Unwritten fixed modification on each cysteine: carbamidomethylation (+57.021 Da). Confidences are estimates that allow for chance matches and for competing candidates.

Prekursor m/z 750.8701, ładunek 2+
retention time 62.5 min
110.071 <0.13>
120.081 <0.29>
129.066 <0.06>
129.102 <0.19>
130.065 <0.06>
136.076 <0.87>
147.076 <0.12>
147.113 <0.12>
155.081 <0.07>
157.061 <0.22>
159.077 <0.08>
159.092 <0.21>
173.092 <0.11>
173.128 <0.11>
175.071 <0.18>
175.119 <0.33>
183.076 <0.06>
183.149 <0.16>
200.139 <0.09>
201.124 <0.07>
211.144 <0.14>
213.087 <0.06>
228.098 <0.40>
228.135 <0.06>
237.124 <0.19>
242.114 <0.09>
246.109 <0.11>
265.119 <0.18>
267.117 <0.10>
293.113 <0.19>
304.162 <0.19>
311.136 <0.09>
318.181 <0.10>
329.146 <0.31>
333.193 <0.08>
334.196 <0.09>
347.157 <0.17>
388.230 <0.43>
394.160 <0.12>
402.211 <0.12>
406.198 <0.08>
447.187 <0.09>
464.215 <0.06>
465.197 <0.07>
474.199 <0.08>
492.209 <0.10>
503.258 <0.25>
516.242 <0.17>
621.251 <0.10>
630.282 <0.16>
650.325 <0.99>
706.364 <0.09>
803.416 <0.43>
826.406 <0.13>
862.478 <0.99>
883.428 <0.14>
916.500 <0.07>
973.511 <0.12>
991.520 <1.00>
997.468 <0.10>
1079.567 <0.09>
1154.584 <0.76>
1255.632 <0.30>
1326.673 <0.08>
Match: SSATYELVFDNVR (99%)
Molecular formula: C66H101N17O23
Theoretical neutral mass: 1499.7256 Da
Precursor mass error: +0.0 ppm
Bond coverage: 9 of 12
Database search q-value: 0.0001
Peak identities:
120.08: F immonium
136.08: Y immonium
147.08: a2
155.08: int AT-H2O
157.06: b2-H2O
159.08: int SA
173.09: int AT
175.07: b2
175.12: y1
228.10: b3-H2O
237.12: int TY-CO
246.11: b3
265.12: int TY
293.11: int YE
329.15: b4-H2O
347.16: b4
388.23: y3
394.16: int TYE
406.20: int YEL
465.20: int ATYE
492.21: b5-H2O
503.26: y4
621.25: b6-H2O
650.33: y5
862.48: y7
973.51: y8-H2O
991.52: y8
1154.58: y9
1255.63: y10
1326.67: y11

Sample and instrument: Proteolysis was carried out with trypsin. Fragmentation by HCD; spectra measured on Orbitrap Exploris 480.